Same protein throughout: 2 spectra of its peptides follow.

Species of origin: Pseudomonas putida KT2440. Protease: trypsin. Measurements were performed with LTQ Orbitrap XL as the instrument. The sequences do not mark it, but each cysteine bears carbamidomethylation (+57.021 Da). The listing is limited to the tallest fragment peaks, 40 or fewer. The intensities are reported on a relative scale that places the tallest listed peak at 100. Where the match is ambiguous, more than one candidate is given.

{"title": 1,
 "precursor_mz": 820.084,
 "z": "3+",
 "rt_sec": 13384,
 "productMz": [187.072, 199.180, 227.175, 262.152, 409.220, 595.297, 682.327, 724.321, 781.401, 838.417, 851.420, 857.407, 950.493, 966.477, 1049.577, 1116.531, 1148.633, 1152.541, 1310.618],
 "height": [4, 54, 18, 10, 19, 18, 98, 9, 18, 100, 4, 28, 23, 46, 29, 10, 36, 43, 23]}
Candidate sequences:
#1 LLDSGVEHVVVSAGEQGVSWFSR (0.99)
What each peak is: internal GE (187.072), a2 (199.180), b2 (227.175), y2 (262.152), y3 (409.220), y4 (595.297), y5 (682.327), y6 (781.401), y7 (838.417), b8 (851.420), b9 (950.493), y8 (966.477), b10 (1049.577), y21(2+) (1116.531), b11 (1148.633), y10 (1152.541), y12 (1310.618)

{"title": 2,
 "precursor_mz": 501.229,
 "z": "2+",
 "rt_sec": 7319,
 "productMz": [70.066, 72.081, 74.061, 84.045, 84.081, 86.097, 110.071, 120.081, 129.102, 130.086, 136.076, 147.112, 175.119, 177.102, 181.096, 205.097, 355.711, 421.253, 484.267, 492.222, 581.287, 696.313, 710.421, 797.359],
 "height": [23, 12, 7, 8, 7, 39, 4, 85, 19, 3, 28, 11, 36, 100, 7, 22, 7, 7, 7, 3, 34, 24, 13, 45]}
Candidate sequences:
#1 GFTDCFVR (0.99)
What each peak is: V immonium (72.081), T immonium (74.061), F immonium (120.081), y1 (175.119), a2 (177.102), b2 (205.097), y3 (421.253), precursor-H2O(2+) (492.222), y4 (581.287), y5 (696.313), y6 (797.359)

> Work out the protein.
Phosphofructokinase (fruK, Q88PQ4).

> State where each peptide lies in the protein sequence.
GFTDCFVR (77-84), LLDSGVEHVVVSAGEQGVSWFSR (211-233).

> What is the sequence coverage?
Sequence coverage is 10% (31 of 315 residues).